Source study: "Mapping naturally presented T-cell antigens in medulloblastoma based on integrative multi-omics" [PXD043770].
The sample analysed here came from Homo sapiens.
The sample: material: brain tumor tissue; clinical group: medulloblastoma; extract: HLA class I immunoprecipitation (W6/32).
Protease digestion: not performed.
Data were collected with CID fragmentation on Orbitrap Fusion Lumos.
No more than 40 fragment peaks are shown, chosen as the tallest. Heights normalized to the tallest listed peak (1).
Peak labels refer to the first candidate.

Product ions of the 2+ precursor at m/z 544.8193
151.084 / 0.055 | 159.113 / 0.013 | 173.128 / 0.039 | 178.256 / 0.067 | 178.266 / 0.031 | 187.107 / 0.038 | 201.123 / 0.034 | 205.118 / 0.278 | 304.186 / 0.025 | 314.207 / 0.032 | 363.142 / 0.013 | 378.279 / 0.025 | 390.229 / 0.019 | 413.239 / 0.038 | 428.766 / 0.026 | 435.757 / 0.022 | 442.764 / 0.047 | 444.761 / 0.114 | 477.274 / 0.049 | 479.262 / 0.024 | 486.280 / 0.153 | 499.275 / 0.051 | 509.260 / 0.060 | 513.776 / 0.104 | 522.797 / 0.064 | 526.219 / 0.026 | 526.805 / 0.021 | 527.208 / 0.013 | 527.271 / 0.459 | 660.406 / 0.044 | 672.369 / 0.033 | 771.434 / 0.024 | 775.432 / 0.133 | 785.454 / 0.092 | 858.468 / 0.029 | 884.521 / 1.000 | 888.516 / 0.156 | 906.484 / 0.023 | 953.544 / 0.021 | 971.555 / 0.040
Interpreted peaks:
y2 +SV	205.118
y3 +V	304.186
y6 +SRL	660.406
y7 +D	775.432
y8 +I	888.516
y8 2+	444.761
b2 +SL	201.123
b3 +I	314.207
b6 +DSR	672.369
b7 +L	785.454
b8 +V	884.521
b8 2+	442.764
b9 +S	971.555
b9 2+	486.280
y2-H2O	187.107
y8-H2O 2+	435.757
b9-H2O	953.544
b9-H2O 2+	477.274
a2	173.128
Interpretation: SLIDSRLVSV (0.99)
Monoisotopic mass: 1087.6237 Da; Precursor error: +0.3 ppm; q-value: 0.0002; Residues the ladder does not order: S1-L2, S5-R6